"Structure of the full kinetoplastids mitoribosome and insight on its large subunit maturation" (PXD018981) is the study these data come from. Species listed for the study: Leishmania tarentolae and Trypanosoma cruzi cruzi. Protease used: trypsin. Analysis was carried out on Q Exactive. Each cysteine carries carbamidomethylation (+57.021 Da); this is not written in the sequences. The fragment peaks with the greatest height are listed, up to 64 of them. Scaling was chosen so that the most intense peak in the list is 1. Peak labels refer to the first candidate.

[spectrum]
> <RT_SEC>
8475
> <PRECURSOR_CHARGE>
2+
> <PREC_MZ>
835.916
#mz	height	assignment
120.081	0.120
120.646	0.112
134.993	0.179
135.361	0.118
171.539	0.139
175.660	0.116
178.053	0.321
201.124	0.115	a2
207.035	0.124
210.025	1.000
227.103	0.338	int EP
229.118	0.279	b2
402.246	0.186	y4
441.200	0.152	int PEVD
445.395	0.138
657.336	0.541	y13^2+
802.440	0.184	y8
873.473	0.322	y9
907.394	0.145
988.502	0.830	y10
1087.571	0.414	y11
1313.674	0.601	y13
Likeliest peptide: IDEPEVDAETGIAVGR
Confidence: 90%
Explained intensity: 61% | Bond coverage: 7 of 15 | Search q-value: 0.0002 | Observed mass: 1669.817 Da